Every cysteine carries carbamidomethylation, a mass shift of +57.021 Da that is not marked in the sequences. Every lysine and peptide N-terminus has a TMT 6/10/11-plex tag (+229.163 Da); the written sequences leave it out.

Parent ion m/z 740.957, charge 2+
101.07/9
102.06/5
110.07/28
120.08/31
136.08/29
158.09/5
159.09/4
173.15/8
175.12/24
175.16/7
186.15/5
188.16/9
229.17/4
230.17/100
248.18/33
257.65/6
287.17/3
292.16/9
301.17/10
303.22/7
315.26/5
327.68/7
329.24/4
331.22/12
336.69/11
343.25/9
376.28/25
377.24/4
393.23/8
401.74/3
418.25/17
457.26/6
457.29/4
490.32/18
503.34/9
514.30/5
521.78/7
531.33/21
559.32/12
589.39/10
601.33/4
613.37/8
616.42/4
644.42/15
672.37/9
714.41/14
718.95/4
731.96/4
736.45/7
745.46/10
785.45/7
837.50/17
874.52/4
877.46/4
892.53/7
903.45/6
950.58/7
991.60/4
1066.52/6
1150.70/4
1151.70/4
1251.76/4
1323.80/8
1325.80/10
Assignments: {"376.28": "y1 +K", "490.32": "y2 +N", "589.39": "y3 +V", "736.45": "y4 +F", "837.50": "y5 +T", "950.58": "y6 +I", "1150.70": "y8 +SL", "331.22": "b1 +T", "418.25": "b2 +S", "531.33": "b3 +L", "644.42": "b4 +I", "745.46": "b5 +T", "892.53": "b6 +F", "991.60": "b7 +V", "874.52": "b6-H2O", "303.22": "a1", "503.34": "a3", "616.42": "a4", "731.96": "precursor-H2O++", "120.08": "F immonium", "230.17": "tag ion", "1151.70": "y8 M+1"}
Proposed peptide: TSLITFVNK
Certainty: secure
Modified residues: only the fixed ones; Matched intensity: 48%; Bonds covered: 8 of 8; Protein match: Parvin, beta (PARVB, I3JQB0); Position in protein: 251-259; Organism: Oreochromis niloticus; Precursor neutral mass: 1479.899 Da; Order not fixed by the main ion series: none

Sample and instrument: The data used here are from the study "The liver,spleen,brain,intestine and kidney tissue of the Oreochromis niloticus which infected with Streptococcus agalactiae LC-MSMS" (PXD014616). Organism of origin: Oreochromis niloticus niloticus. Experimental condition: fraction: 10. The protease used was trypsin. Mass spectrometer: Q Exactive. Fragmentation method: HCD.